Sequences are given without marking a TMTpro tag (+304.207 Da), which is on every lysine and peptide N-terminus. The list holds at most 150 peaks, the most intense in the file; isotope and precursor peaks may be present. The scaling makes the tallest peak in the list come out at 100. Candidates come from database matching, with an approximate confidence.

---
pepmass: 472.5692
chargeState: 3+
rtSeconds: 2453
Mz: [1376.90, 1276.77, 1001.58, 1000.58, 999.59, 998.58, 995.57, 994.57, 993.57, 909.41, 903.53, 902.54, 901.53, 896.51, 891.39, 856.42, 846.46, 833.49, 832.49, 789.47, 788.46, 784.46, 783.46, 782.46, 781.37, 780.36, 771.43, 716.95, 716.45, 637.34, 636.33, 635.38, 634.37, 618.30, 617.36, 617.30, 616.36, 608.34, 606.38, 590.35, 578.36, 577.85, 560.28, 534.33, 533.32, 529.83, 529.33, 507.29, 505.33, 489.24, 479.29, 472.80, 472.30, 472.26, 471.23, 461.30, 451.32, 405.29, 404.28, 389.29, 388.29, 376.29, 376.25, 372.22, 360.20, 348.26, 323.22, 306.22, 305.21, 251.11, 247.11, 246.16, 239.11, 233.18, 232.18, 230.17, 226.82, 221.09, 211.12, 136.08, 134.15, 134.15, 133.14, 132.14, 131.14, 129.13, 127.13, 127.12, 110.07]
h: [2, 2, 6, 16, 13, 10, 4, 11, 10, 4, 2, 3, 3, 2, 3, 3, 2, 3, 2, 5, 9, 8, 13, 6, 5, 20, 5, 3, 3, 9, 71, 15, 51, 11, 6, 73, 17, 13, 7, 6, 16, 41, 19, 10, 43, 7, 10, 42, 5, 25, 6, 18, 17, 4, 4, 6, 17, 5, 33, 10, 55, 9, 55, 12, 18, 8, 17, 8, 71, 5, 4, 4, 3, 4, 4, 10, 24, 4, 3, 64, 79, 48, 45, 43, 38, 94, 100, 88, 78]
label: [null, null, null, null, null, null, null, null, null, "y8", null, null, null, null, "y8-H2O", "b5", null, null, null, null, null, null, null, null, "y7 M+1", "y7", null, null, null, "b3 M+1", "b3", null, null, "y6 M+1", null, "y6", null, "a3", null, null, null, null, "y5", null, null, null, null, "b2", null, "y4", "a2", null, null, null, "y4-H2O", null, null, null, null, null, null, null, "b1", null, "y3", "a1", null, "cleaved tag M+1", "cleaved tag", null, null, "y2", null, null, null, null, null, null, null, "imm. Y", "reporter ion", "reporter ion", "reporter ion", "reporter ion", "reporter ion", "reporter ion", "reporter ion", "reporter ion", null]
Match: AMEYGAENAR
Match probability: 99%
Elemental formula: C53[13C]7H95N15[15N]2O20S
Monoisotopic mass: 1414.6836 Da
Precursor mass error: +1.6 ppm
Intensity explained: 60%
Cleavages seen: 8 of 9
Residues the ladder does not order: A9-R10

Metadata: The protein sample was treated with trypsin for digestion. The instrument was Orbitrap Fusion Lumos.